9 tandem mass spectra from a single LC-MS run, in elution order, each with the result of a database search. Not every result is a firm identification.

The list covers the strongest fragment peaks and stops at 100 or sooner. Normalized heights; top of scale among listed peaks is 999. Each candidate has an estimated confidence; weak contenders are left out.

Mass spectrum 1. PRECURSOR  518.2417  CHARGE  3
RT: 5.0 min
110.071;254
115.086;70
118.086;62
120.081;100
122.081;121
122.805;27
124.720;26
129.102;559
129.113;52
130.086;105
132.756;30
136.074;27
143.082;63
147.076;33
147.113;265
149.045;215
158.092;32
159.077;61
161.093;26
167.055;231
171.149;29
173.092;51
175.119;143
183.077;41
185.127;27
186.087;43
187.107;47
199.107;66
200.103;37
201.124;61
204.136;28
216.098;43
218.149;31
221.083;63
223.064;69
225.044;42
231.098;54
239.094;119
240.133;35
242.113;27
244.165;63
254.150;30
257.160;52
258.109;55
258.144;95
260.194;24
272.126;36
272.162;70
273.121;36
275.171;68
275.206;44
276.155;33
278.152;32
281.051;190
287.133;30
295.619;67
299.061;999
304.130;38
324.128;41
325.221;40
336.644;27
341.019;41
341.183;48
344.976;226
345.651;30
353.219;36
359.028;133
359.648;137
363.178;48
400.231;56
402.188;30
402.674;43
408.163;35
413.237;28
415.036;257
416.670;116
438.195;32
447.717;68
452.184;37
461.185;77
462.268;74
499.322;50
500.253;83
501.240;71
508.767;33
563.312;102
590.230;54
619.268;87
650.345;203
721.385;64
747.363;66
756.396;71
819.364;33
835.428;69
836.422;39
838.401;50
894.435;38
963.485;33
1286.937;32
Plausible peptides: {"HADHEQNASTSTVR": "99%"}
Matched intensity: 21%; Backbone bonds with an ion: 9 of 13; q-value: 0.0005
Ions assigned: 110.071 -> immonium H; 129.113 -> immonium R; 158.092 -> y1-17; 175.119 -> y1; 231.098 -> b4(2+); 257.160 -> y2-17; 273.121 -> internal NAS; 295.619 -> b5(2+); 324.128 -> b3; 359.648 -> b6(2+); 408.163 -> b7-17(2+); 416.670 -> b7(2+); 452.184 -> b8(2+); 461.185 -> b4; 462.268 -> y4; 563.312 -> y5; 590.230 -> b5; 650.345 -> y6; 721.385 -> y7; 835.428 -> y8; 963.485 -> y9

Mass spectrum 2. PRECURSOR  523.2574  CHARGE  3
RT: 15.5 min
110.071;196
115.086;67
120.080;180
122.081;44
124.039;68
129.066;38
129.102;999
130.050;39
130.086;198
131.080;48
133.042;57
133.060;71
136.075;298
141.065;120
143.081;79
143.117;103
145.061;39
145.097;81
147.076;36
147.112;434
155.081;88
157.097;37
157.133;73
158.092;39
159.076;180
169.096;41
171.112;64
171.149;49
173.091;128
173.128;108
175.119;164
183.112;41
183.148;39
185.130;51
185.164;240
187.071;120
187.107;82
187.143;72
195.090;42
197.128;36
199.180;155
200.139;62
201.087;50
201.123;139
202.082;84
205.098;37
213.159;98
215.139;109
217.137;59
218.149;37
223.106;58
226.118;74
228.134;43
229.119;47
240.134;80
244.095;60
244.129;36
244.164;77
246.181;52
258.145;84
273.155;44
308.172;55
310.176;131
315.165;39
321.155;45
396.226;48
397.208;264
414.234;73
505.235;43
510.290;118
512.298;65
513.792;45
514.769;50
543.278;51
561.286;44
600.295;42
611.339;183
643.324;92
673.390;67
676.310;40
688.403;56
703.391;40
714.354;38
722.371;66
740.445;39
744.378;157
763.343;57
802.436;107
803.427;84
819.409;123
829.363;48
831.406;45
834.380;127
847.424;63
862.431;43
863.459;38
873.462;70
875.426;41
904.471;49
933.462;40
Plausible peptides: {"GEKVEGNDQTISYK": "99%"}
Matched intensity: 36%; Backbone bonds with an ion: 11 of 13; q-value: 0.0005
Ions assigned: 129.102 -> y1-18; 130.086 -> y1-17; 136.075 -> immonium Y; 147.076 -> y2-17(2+); 147.112 -> y1; 159.076 -> a2; 187.071 -> b2; 310.176 -> y2; 315.165 -> b3; 396.226 -> b4-18; 397.208 -> y3; 414.234 -> b4; 510.290 -> y4; 543.278 -> b5; 600.295 -> b6; 611.339 -> y5; 722.371 -> y6-17; 829.363 -> b8

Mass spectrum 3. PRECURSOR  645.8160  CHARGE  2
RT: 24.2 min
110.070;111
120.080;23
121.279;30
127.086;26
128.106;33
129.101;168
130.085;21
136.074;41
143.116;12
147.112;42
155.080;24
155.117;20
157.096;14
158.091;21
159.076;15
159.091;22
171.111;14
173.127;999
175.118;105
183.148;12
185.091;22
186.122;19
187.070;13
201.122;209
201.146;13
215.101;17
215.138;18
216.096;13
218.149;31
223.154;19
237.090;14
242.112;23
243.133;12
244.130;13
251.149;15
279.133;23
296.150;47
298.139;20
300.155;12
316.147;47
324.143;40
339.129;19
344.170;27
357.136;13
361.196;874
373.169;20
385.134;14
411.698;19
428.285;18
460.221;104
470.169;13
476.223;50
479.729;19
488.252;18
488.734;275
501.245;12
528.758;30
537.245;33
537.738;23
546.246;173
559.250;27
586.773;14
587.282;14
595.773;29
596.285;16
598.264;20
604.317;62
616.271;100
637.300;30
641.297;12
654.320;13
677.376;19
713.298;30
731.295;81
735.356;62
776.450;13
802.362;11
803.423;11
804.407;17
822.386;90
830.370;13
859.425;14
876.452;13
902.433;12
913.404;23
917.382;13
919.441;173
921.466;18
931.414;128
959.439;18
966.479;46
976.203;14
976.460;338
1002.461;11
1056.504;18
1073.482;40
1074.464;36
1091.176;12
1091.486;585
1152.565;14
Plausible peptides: {"HWYGAIDSAAAK with an M+1 precursor": "45%", "none of these": "55%"}
Ions assigned: 110.070 -> immonium H; 129.101 -> y1-18; 130.085 -> y1-17; 136.074 -> immonium Y; 147.112 -> y1; 159.091 -> immonium W; 201.122 -> y2-17; 218.149 -> y2; 296.150 -> a2; 324.143 -> b2; 803.423 -> y9; 966.479 -> y10; 1152.565 -> y11

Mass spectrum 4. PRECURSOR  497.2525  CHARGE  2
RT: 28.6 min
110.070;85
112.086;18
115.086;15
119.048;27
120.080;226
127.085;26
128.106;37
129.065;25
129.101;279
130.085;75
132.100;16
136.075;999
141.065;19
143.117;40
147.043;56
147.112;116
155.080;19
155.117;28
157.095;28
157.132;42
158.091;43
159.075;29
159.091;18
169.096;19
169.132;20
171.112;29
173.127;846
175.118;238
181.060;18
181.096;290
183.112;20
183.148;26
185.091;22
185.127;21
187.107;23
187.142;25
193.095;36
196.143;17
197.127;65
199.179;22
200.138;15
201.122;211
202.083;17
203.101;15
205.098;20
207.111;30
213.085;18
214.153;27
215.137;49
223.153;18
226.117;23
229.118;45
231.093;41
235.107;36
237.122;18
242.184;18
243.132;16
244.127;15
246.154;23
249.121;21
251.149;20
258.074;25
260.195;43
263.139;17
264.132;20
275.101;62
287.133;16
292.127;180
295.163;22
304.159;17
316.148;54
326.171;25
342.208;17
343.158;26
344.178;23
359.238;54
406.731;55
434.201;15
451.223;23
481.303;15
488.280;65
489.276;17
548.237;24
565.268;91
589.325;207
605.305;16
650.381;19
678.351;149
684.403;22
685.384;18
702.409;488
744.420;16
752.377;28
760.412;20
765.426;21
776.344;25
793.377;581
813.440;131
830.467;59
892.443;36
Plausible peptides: {"TVDLNFER": "99%"}
Matched intensity: 36%; Backbone bonds with an ion: 7 of 7; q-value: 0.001
Ions assigned: 112.086 -> immonium R-17; 120.080 -> immonium F; 158.091 -> y1-17; 173.127 -> a2; 175.118 -> y1; 183.112 -> b2-18; 201.122 -> b2; 287.133 -> y2-17; 304.159 -> y2; 316.148 -> b3; 343.158 -> internal DLN; 434.201 -> y3-17; 451.223 -> y3; 548.237 -> y4-17; 565.268 -> y4; 678.351 -> y5; 776.344 -> y6-17; 793.377 -> y6; 892.443 -> y7

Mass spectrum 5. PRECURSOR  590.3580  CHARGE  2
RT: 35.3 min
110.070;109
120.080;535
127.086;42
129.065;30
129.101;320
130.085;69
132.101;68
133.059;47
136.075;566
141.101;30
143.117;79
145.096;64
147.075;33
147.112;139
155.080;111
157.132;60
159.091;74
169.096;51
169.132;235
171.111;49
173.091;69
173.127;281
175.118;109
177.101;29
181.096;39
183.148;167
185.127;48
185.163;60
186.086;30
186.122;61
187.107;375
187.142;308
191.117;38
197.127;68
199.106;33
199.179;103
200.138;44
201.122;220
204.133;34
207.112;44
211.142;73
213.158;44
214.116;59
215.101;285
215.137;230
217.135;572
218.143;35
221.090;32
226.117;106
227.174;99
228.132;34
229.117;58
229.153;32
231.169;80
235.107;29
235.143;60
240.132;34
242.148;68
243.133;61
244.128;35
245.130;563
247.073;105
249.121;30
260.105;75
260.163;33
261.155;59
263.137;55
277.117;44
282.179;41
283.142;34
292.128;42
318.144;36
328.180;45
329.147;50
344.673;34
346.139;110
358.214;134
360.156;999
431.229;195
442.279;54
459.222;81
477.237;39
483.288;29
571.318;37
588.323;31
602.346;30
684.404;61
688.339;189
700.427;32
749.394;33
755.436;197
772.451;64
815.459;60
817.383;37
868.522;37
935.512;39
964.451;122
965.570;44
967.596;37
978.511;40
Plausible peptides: {"ITPIAIEPGLR": "90%"}
Matched intensity: 11%; Backbone bonds with an ion: 7 of 10; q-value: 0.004
Ions assigned: 175.118 -> y1; 187.142 -> a2; 197.127 -> b2-18; 215.137 -> b2; 442.279 -> y4; 483.288 -> y9(2+); 571.318 -> y5; 684.404 -> y6; 755.436 -> y7; 868.522 -> y8; 965.570 -> y9

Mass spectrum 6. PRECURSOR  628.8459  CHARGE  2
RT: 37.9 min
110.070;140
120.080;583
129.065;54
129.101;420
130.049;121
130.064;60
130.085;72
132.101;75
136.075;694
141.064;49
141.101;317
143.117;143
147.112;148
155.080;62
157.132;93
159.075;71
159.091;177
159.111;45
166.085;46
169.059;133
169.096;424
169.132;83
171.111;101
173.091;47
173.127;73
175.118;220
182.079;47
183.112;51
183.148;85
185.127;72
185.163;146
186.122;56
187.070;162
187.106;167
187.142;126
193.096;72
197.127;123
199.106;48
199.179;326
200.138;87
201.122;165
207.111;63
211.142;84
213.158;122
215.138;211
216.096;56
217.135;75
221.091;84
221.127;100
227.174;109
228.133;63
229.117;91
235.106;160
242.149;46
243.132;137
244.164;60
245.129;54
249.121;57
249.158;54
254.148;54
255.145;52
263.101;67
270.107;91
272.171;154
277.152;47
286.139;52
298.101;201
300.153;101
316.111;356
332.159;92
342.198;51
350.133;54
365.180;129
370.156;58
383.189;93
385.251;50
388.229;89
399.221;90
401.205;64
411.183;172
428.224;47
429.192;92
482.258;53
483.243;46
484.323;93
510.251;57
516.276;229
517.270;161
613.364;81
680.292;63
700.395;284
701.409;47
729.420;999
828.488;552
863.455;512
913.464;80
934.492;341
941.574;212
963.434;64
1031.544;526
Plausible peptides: {"EGELVVLENVR": "99%"}
Matched intensity: 26%; Backbone bonds with an ion: 7 of 10; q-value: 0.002
Ions assigned: 159.075 -> a2; 169.059 -> b2-18; 175.118 -> y1; 187.070 -> b2; 298.101 -> b3-18; 300.153 -> internal GEL; 316.111 -> b3; 342.198 -> internal ELV; 388.229 -> y3; 399.221 -> internal GELV; 411.183 -> b4-18; 429.192 -> b4; 510.251 -> b5-18; 517.270 -> y4; 729.420 -> y6; 828.488 -> y7; 941.574 -> y8

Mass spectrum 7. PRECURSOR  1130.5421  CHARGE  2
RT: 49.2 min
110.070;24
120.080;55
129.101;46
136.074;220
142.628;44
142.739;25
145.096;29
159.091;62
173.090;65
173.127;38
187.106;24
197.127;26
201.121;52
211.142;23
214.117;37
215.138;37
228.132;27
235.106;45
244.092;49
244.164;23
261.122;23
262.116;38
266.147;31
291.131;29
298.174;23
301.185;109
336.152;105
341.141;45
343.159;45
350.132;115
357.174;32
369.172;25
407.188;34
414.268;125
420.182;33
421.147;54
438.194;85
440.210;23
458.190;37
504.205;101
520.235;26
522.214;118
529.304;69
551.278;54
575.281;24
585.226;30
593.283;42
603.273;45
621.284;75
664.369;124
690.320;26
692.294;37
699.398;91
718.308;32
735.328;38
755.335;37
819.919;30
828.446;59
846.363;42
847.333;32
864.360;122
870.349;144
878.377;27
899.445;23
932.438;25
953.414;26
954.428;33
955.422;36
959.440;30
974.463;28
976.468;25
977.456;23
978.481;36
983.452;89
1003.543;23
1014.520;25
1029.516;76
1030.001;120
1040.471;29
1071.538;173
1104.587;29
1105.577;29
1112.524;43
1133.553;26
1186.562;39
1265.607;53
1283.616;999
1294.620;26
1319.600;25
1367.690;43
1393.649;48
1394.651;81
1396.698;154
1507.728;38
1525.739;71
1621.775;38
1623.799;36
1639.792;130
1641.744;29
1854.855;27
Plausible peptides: {"TAYAN[+0.9840]VNEIPDGWEGLDIGPK": "99%"}
Matched intensity: 60%; Backbone bonds with an ion: 16 of 20; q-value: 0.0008
Ions assigned: 129.101 -> y1-18; 136.074 -> immonium Y; 145.096 -> a2; 159.091 -> immonium W; 173.090 -> b2; 211.142 -> internal IP; 214.117 -> internal VN; 235.106 -> internal AY; 244.092 -> internal NE; 244.164 -> y2; 301.185 -> y3; 336.152 -> b3; 343.159 -> internal VNE; 350.132 -> internal YAN[+0.9840]; 357.174 -> internal NEI; 407.188 -> b4; 414.268 -> y4; 504.205 -> b5-18; 522.214 -> b5; 585.226 -> internal PDGWE; 603.273 -> b6-18; 621.284 -> b6; 699.398 -> y7; 718.308 -> b7-17; 735.328 -> b7; 828.446 -> y8; 846.363 -> b8-18; 847.333 -> b8-17; 864.360 -> b8; 959.440 -> b9-18; 977.456 -> b9; 1014.520 -> y9; 1071.538 -> y10; 1186.562 -> y11; 1265.607 -> y12-18; 1283.616 -> y12; 1396.698 -> y13; 1507.728 -> y14-18; 1525.739 -> y14; 1621.775 -> y15-18; 1639.792 -> y15

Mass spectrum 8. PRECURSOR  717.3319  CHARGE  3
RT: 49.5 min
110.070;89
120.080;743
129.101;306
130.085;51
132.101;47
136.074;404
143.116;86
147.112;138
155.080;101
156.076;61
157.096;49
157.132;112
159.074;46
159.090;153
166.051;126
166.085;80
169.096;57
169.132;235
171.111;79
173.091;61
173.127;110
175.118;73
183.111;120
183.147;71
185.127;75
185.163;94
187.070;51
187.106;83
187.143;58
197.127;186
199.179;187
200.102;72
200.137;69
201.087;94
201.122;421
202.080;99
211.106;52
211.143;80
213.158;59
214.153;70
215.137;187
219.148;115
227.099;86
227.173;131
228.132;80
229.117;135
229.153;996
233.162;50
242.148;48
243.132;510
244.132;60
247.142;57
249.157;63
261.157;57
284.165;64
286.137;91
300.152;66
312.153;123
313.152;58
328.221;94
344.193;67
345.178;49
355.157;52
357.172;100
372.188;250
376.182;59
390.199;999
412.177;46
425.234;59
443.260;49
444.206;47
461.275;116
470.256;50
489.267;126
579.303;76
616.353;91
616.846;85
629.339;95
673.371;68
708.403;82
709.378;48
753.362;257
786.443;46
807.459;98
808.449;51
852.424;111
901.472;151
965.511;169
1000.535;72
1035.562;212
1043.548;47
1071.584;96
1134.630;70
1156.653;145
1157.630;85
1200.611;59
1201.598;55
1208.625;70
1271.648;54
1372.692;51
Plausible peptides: {"EVSNMGC[+57.0215]TAEAVDLFIEHK": "99%"}
Matched intensity: 21%; Backbone bonds with an ion: 11 of 18; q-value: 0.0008
Ions assigned: 110.070 -> immonium H; 120.080 -> immonium F; 129.101 -> y1-18; 130.085 -> y1-17; 147.112 -> y1; 201.122 -> a2; 211.106 -> b2-18; 229.117 -> b2; 284.165 -> y2; 412.177 -> b4-18; 673.371 -> y5; 786.443 -> y6; 901.472 -> y7; 1000.535 -> y8; 1071.584 -> y9; 1200.611 -> y10; 1271.648 -> y11; 1372.692 -> y12

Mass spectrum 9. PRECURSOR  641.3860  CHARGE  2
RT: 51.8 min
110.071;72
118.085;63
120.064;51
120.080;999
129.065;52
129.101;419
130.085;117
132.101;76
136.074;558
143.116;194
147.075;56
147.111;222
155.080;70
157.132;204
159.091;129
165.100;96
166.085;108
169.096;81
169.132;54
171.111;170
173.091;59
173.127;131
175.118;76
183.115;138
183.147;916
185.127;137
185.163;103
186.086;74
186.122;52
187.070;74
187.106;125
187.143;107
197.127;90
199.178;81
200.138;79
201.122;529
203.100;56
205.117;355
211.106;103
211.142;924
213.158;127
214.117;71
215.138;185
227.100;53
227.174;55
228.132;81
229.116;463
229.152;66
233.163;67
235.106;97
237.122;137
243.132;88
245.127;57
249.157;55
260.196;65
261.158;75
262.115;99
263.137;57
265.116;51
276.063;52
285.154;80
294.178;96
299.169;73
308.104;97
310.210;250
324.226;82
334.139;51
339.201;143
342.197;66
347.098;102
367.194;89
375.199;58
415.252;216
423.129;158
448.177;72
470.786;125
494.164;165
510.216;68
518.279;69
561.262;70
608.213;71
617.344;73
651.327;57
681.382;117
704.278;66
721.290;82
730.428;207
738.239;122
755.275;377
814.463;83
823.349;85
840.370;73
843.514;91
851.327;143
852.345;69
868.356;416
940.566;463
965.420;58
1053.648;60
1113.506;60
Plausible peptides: {"DILPLLEEVLK": "99%"}
Matched intensity: 20%; Backbone bonds with an ion: 7 of 10; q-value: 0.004
Ions assigned: 129.101 -> y1-18; 130.085 -> y1-17; 147.111 -> y1; 201.122 -> a2; 211.106 -> b2-18; 229.116 -> b2; 260.196 -> y2; 342.197 -> b3; 470.786 -> y8(2+); 617.344 -> y5; 730.428 -> y6; 843.514 -> y7; 940.566 -> y8; 1053.648 -> y9

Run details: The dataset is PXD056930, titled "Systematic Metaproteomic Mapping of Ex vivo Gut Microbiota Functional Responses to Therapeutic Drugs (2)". Ex vivo fecal microbiota cultured with drugs; proteins trypsin-digested; label-free nanoLC-MS/MS on C18 tip column, 1 h gradient, Orbitrap Exploris 480, DDA top-15 HCD. Recorded for this sample: organism: human gut metagenome; material: feces (ex vivo cultured gut microbiota). The protease used was trypsin. Peptides were fragmented with HCD and the spectra were recorded on Orbitrap Exploris 480.